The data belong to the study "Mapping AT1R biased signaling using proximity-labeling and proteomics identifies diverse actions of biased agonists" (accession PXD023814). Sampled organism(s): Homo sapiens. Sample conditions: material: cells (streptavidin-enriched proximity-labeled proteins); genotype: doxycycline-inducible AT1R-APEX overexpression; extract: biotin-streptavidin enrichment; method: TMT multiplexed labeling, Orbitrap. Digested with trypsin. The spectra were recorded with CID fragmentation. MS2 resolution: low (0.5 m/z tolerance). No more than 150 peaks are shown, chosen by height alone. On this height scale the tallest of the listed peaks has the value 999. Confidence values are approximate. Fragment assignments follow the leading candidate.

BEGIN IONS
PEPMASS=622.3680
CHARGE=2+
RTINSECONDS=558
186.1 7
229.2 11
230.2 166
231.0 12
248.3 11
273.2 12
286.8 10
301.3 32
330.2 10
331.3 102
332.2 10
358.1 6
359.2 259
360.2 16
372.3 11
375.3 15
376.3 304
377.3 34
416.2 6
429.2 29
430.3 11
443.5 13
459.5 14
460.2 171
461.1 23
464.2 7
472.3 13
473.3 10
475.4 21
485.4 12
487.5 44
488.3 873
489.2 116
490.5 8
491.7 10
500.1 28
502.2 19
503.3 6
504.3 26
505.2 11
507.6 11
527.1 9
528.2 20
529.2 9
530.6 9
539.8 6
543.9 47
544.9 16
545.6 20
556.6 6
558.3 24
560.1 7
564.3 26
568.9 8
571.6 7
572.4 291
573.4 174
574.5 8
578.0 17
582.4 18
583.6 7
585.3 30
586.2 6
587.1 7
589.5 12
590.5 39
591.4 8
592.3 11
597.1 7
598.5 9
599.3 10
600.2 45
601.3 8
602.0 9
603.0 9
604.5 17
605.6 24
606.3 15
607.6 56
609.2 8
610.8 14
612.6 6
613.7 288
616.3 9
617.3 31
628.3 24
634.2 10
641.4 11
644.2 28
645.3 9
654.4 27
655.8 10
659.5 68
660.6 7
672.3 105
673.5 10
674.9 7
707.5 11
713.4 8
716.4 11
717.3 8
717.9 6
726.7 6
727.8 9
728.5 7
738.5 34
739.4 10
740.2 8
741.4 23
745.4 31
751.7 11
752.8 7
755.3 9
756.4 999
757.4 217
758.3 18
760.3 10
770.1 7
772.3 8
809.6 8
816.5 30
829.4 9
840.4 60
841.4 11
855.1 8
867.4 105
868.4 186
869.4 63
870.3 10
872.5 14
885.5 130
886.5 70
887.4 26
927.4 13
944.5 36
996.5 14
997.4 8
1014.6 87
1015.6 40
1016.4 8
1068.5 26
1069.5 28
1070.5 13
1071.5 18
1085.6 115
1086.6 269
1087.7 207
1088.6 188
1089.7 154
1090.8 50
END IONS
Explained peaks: 331.3 = a(1), 359.2 = b(1), 360.2 = b(1) iso1, 376.3 = y(1), 377.3 = y(1) iso1, 460.2 = a(2), 475.4 = y(2), 488.3 = b(2), 489.2 = b(2) iso1, 572.4 = y(3), 585.3 = b(3), 586.2 = b(3) iso1, 613.7 = precursor-H2O++, 654.4 = b(4)-H2O, 659.5 = y(4), 660.6 = y(4) iso1, 672.3 = b(4), 673.5 = b(4) iso1, 738.5 = y(5)-H2O, 739.4 = y(5)-H2O iso1, 741.4 = a(5), 756.4 = y(5), 757.4 = y(5) iso1, 840.4 = a(6), 868.4 = b(6), 869.4 = b(6) iso1, 885.5 = y(6), 886.5 = y(6) iso1
Candidate sequences:
1) [+229.1629]-EEPSPVK[+229.1629], probability 98%
Modified residues: a TMT 6/10/11-plex tag on the N-terminus and a TMT 6/10/11-plex tag on K7
Error: -0.9 ppm
Backbone bonds with an ion: 6 of 6
Taxon: Homo sapiens